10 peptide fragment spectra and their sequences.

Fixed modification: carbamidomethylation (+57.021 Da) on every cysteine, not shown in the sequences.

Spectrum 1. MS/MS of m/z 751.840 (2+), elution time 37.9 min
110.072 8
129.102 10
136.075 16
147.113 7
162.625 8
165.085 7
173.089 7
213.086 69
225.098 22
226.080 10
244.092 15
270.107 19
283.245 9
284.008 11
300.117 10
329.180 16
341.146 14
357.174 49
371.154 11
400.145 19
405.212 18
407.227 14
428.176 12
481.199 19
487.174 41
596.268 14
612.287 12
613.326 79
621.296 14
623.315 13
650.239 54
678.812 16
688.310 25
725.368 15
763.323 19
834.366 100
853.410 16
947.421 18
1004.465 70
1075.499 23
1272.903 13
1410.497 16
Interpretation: AGPDSAGIALYSHED
Posterior probability: 99%
Formula: C64H95N17O25 | Theoretical neutral mass: 1501.6685 Da | Bonds covered: 8 of 14 | Species: Homo sapiens | Precursor neutral mass: 1501.665 Da | Order taken from the database: A1-D4, G7-I8, H13-D15
Peak assignments: 400.15 y_3 +HED; 487.17 y_4 +S; 650.24 y_5 +Y; 763.32 y_6 +L; 834.37 y_7 +A; 1004.47 y_9 +GI; 1075.50 y_10 +A; 341.15 b_4; 428.18 b_5 +S; 481.20 b_6-H2O; 213.09 internal PD; 225.10 internal SH; 270.11 internal GPD; 300.12 internal PDS; 329.18 internal SAGI; 371.15 internal PDSA; 110.07 imm H; 136.08 imm Y

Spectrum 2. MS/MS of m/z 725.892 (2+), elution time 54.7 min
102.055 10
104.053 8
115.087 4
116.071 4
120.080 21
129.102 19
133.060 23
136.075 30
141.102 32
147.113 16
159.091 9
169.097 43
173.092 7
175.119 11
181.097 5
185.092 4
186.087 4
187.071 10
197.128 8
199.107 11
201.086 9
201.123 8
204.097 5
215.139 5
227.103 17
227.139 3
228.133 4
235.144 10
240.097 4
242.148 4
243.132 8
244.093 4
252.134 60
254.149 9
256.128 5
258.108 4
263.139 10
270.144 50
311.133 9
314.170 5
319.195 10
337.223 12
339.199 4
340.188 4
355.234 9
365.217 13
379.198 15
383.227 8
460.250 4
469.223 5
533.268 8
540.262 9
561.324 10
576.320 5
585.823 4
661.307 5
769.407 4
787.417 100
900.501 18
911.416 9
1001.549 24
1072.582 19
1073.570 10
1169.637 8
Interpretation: [-17.0265]-QAVPATLPELEATK
Posterior probability: 99%
Formula: C65H107N15O22 | Theoretical neutral mass: 1449.7715 Da | Bonds covered: 8 of 13 | Species: Homo sapiens | Precursor neutral mass: 1449.769 Da | Order taken from the database: Q1-V3, P8-E9, L10-E11, A12-T13
Peak assignments: 147.11 y_1 +K; 319.20 y_3 +AT; 561.32 y_5 +LE; 787.42 y_7 +PE; 900.50 y_8 +L; 1001.55 y_9 +T; 1072.58 y_10 +A; 1169.64 y_11 +P; 379.20 b_4; 129.10 y_1-H2O; 769.41 y_7-H2O; 576.32 y_11-H2O++; 533.27 b_6-H2O; 254.15 a_3; 252.13 internal PAT-H2O; 270.14 internal PAT; 314.17 internal LEA; 339.20 internal AVPA; 340.19 internal LPE; 383.23 internal PATL; 540.26 internal PELEA; 102.06 imm E

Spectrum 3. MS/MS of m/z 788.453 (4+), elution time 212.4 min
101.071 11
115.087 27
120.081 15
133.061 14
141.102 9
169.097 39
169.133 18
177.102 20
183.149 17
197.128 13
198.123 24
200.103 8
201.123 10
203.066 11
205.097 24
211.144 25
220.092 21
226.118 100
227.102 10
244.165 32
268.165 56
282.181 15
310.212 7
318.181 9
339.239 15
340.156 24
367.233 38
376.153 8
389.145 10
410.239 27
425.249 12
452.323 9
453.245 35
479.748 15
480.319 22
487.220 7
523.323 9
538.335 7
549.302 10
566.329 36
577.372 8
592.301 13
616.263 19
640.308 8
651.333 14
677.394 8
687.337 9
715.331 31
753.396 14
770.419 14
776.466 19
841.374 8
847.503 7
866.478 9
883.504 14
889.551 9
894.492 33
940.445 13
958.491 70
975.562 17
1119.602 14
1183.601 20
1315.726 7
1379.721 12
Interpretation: GFLPQNILPLAQPAVVLPVPQPEIM[+15.9949]EVPK
Posterior probability: 90%
Formula: C148H240N34O39S | Theoretical neutral mass: 3149.7563 Da | Bonds covered: 8 of 28 | Species: Homo sapiens | Precursor neutral mass: 3149.783 Da | Order taken from the database: G1-F2, P4-I7, P9-L17, P18-V19, P20-Q21, P22-V27, P28-K29
Peak assignments: 244.17 y_2 +PK; 958.49 y_8; 479.75 y_8++; 1183.60 y_10 +PQ; 592.30 y_10++; 1379.72 y_12 +PV; 205.10 b_2 +GF; 318.18 b_3 +L; 770.42 b_7; 883.50 b_8 +L; 894.49 y_8-CH4SO; 1119.60 y_10-CH4SO; 1315.73 y_12-CH4SO; 640.31 b_6-NH3; 753.40 b_7-NH3; 866.48 b_8-NH3; 177.10 a_2; 268.17 internal PAV; 282.18 internal PLA; 310.21 internal VLP; 367.23 internal PAVV; 376.15 internal M[+15.9949]EV; 410.24 internal PLAQ; 453.25 internal LPQN; 480.32 internal PAVVL; 487.22 internal PEIM[+15.9949]; 566.33 internal PQNIL; 577.37 internal PAVVLP; 616.26 internal PEIM[+15.9949]E; 715.33 internal PEIM[+15.9949]EV; 101.07 imm Q; 120.08 imm F

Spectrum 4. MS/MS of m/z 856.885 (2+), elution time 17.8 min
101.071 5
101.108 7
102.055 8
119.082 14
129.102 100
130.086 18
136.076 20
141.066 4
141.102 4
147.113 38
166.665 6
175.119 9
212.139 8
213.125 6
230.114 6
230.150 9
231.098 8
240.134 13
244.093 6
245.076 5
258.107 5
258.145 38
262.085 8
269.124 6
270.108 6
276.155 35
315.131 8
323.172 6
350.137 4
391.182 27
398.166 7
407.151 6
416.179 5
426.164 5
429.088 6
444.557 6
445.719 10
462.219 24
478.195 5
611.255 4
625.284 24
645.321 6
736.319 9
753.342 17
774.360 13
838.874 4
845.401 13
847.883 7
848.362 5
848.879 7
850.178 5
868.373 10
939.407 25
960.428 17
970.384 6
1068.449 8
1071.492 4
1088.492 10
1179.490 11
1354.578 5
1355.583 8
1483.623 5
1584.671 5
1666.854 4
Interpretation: KTEGTQEADQYADEK
Posterior probability: 99%
Formula: C70H109N19O31 | Theoretical neutral mass: 1711.7537 Da | Bonds covered: 12 of 14 | Species: Homo sapiens | Precursor neutral mass: 1711.755 Da | Order taken from the database: G4-Q6
Peak assignments: 147.11 y_1 +K; 276.16 y_2 +E; 391.18 y_3 +D; 462.22 y_4 +A; 625.28 y_5 +Y; 753.34 y_6 +Q; 868.37 y_7 +D; 939.41 y_8 +A; 1068.45 y_9 +E; 1354.58 y_12 +GTQ; 1483.62 y_13 +E; 1584.67 y_14 +T; 230.15 b_2 +KT; 645.32 b_6; 774.36 b_7 +E; 845.40 b_8 +A; 960.43 b_9 +D; 1088.49 b_10 +Q; 129.10 y_1-H2O; 130.09 y_1-NH3; 258.15 y_2-H2O; 736.32 y_6-NH3; 1179.49 y_10-NH3; 212.14 b_2-H2O; 213.13 b_2-NH3; 101.11 a_1; 847.88 prec-H2O++; 230.11 internal TQ; 231.10 internal TE; 244.09 internal DQ; 245.08 internal DE; 258.11 internal QE; 315.13 internal ADQ; 350.14 internal YAD; 416.18 internal EGTQ; 478.20 internal ADQY; 101.07 imm Q; 102.06 imm E; 136.08 imm Y; 1355.58 y_12 iso1

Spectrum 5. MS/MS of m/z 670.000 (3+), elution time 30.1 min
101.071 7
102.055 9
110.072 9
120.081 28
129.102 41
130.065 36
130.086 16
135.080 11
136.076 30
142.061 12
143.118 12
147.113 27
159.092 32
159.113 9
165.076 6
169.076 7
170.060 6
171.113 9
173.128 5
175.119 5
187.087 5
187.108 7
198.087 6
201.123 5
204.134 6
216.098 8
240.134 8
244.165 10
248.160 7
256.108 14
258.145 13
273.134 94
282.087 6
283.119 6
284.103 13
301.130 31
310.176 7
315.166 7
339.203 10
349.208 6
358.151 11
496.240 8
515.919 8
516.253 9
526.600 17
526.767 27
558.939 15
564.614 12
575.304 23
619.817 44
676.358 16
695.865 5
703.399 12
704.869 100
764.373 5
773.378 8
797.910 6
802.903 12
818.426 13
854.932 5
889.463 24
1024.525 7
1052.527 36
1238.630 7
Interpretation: [+42.0106]-EKNWGLSVYADKPETTK
Posterior probability: 85%
Formula: C90H138N22O30 | Theoretical neutral mass: 2006.9949 Da | Bonds covered: 13 of 16 | Species: Homo sapiens | Precursor neutral mass: 2006.978 Da | Order taken from the database: E1-K2, S7-V8, P13-E14
Peak assignments: 147.11 y_1 +K; 248.16 y_2 +T; 349.21 y_3 +T; 575.30 y_5 +PE; 703.40 y_6 +K; 818.43 y_7 +D; 889.46 y_8 +A; 1052.53 y_9 +Y; 526.77 y_9++; 1238.63 y_11 +SV; 619.82 y_11++; 676.36 y_12++ +L; 704.87 y_13++ +G; 797.91 y_14++ +W; 854.93 y_15++ +N; 129.10 y_1-H2O; 130.09 y_1-NH3; 695.87 y_13-H2O++; 143.12 internal GL-CO; 159.11 internal SV-CO; 171.11 internal GL; 173.13 internal LS-CO; 187.11 internal SV; 201.12 internal LS; 240.13 internal GLS-H2O; 258.15 internal GLS; 273.13 internal NW-CO; 301.13 internal NW; 315.17 internal ADK; 358.15 internal NWG; 102.06 imm E; 136.08 imm Y; 159.09 imm W

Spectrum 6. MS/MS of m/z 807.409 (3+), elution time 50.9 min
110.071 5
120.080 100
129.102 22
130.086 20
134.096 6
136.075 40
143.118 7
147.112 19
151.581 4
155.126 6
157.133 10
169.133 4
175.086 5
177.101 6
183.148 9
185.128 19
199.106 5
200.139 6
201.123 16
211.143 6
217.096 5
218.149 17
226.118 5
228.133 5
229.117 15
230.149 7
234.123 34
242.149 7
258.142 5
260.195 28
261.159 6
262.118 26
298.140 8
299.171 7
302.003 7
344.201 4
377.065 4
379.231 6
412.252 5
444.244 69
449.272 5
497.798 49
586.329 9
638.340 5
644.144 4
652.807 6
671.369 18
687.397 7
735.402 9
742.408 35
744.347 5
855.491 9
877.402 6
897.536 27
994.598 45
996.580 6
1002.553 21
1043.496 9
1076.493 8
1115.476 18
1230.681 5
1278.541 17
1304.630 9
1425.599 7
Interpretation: NFSGKDDIQALDIFLANLPEAK picked at isotope +1
Posterior probability: 90%
Formula: C109H171N27O35 | Theoretical neutral mass: 2418.2431 Da | Bonds covered: 11 of 21 | Species: Homo sapiens | Precursor neutral mass: 2419.205 Da (M+1 peak) | Order taken from the database: N1-F2, S3-I8, Q9-A10, L11-D12, N17-L18, P19-E20
Peak assignments: 147.11 y_1 +K; 218.15 y_2 +A; 444.24 y_4 +PE; 671.37 y_6 +NL; 742.41 y_7 +A; 855.49 y_8 +L; 1002.55 y_9 +F; 262.12 b_2 +NF; 877.40 b_8; 1076.49 b_10 +QA; 652.81 b_12++ +LD; 129.10 y_1-H2O; 130.09 y_1-NH3; 200.14 y_2-H2O; 201.12 y_2-NH3; 234.12 a_2; 157.13 internal AL-CO; 183.15 internal LP-CO; 185.13 internal AL; 211.14 internal LP; 228.13 internal NL; 229.12 internal DI; 242.15 internal IQ; 261.16 internal IF; 298.14 internal PEA; 299.17 internal LAN; 412.25 internal LANL; 120.08 imm F

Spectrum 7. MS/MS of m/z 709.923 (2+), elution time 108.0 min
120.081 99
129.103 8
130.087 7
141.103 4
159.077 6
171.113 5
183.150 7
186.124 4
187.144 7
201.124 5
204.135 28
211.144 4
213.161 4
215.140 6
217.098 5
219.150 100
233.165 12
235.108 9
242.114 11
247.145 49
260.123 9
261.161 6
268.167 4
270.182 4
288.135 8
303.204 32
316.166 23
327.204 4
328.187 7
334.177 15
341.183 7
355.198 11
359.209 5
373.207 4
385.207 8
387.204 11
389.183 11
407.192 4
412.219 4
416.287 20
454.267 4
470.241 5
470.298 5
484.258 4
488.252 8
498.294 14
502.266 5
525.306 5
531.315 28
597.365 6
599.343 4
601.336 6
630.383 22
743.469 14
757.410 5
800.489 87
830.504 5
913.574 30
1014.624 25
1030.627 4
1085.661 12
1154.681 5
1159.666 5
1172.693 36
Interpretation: VFSATLGLVDIVKG
Posterior probability: 90%
Formula: C66H111N15O19 | Theoretical neutral mass: 1417.8181 Da | Bonds covered: 11 of 13 | Species: Homo sapiens | Precursor neutral mass: 1417.831 Da | Order taken from the database: V1-F2, K13-G14
Peak assignments: 204.14 y_2 +KG; 303.20 y_3 +V; 416.29 y_4 +I; 531.32 y_5 +D; 630.38 y_6 +V; 743.47 y_7 +L; 800.49 y_8 +G; 913.57 y_9 +L; 1014.62 y_10 +T; 1085.66 y_11 +A; 1172.69 y_12 +S; 247.15 b_2 +VF; 334.18 b_3 +S; 186.12 y_2-H2O; 1154.68 y_12-H2O; 316.17 b_3-H2O; 387.20 b_4-H2O; 488.25 b_5-H2O; 601.34 b_6-H2O; 219.15 a_2; 159.08 internal SA; 171.11 internal LG; 187.14 internal TL-CO; 213.16 internal LV; 215.14 internal TL; 217.10 internal FS-H2O; 235.11 internal FS; 242.11 internal SAT-H2O; 260.12 internal SAT; 270.18 internal GLV; 328.19 internal LVD; 373.21 internal SATL; 385.21 internal GLVD; 407.19 internal FSAT; 120.08 imm F

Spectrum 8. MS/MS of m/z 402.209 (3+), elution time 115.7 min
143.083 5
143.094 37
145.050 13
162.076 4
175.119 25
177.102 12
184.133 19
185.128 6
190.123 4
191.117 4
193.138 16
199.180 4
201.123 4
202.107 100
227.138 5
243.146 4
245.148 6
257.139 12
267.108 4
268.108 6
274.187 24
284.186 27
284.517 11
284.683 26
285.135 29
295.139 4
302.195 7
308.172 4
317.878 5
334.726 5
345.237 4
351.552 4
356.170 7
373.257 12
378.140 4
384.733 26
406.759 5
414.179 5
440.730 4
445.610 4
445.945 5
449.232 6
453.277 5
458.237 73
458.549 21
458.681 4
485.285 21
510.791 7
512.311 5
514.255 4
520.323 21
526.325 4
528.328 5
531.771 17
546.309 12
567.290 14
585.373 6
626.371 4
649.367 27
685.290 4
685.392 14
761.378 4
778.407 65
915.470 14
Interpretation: AAFHEEFVVR
Posterior probability: 99%
Formula: C56H81N15O15 | Theoretical neutral mass: 1203.6037 Da | Bonds covered: 9 of 9 | Species: Homo sapiens | Precursor neutral mass: 1203.605 Da | Order taken from the database: none
Peak assignments: 175.12 y_1 +R; 274.19 y_2 +V; 373.26 y_3 +V; 520.32 y_4 +F; 649.37 y_5 +E; 778.41 y_6 +E; 915.47 y_7 +H; 458.24 y_7++; 531.77 y_8++ +F; 567.29 y_9++ +A; 143.08 b_2 +AA; 685.29 b_6; 761.38 y_6-NH3; 449.23 y_7-H2O++; 356.17 internal AFH; 414.18 internal FHE

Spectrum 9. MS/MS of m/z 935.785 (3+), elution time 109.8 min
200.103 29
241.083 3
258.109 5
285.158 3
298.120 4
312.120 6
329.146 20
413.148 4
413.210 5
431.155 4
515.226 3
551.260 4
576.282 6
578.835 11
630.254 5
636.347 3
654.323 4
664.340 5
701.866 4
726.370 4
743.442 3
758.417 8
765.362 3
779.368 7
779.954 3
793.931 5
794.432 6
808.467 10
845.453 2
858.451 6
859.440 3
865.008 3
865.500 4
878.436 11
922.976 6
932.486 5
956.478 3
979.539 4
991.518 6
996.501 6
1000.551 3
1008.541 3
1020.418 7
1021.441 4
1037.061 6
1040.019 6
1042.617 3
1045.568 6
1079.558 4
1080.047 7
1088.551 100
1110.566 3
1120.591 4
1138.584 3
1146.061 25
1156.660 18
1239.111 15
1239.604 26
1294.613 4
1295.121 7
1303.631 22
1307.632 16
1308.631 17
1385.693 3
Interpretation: AQEWDPSFEEALMDNPSLAFVRPR
Posterior probability: 99%
Formula: C125H185N33O39S | Theoretical neutral mass: 2804.3228 Da | Bonds covered: 14 of 23 | Species: Homo sapiens | Precursor neutral mass: 2804.333 Da | Order taken from the database: A1-Q2, P16-R24
Peak assignments: 1042.62 y_9; 1156.66 y_10 +N; 578.84 y_10++; 636.35 y_11++ +D; 701.87 y_12++ +M; 758.42 y_13++ +L; 793.93 y_14++ +A; 858.45 y_15++ +E; 922.98 y_16++ +E; 996.50 y_17++ +F; 1040.02 y_18++ +S; 1088.55 y_19++ +P; 1146.06 y_20++ +D; 1239.11 y_21++ +W; 1303.63 y_22++ +E; 200.10 b_2 +AQ; 329.15 b_3 +E; 515.23 b_4 +W; 630.25 b_5 +D; 1385.69 y_12-NH3; 1294.61 y_22-H2O++; 1295.12 y_22-NH3++; 312.12 b_3-NH3; 258.11 internal QE; 413.15 internal EWD-H2O; 431.16 internal EWD; 794.43 y_14++ iso1; 1239.60 y_21++ iso1

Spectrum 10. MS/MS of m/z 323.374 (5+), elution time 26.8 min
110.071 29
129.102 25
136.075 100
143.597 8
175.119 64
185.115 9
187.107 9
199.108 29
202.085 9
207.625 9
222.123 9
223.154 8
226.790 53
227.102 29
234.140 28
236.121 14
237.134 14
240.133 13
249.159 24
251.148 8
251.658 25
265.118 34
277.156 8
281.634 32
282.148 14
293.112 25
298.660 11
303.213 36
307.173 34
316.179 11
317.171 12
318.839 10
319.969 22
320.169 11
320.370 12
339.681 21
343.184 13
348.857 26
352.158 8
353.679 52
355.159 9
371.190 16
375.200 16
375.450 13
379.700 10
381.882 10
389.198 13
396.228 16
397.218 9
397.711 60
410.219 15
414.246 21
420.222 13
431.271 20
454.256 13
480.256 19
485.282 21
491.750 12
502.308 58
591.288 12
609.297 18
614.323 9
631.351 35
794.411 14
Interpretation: PEKDVHIYEAQKR
Posterior probability: 99%
Formula: C71H113N21O22 | Theoretical neutral mass: 1611.8369 Da | Bonds covered: 11 of 12 | Species: Homo sapiens | Precursor neutral mass: 1611.834 Da | Order taken from the database: P1-E2
Peak assignments: 175.12 y_1 +R; 303.21 y_2 +K; 431.27 y_3 +Q; 502.31 y_4 +A; 251.66 y_4++; 631.35 y_5 +E; 316.18 y_5++; 794.41 y_6 +Y; 397.71 y_6++; 454.26 y_7++ +I; 348.86 y_8+++ +H; 381.88 y_9+++ +V; 420.22 y_10+++ +D; 227.10 b_2 +PE; 353.68 b_6++; 236.12 b_6+++; 410.22 b_7++ +I; 491.75 b_8++ +Y; 143.60 y_2-NH3++; 414.25 y_3-NH3; 207.63 y_3-NH3++; 485.28 y_4-NH3; 614.32 y_5-NH3; 307.17 y_5-H2O++; 389.20 y_6-NH3++; 199.11 a_2; 319.97 prec-NH3^5; 223.15 internal HI-CO; 237.13 internal VH; 249.16 internal IY-CO; 251.15 internal HI; 265.12 internal YE-CO; 277.16 internal IY; 293.11 internal YE; 352.16 internal DVH; 480.26 internal KDVH; 110.07 imm H; 136.08 imm Y; 320.17 prec-NH3^5 iso1; 320.37 prec-NH3^5 iso2

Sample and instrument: The sample comes from Homo sapiens. Method used for fragmentation: HCD.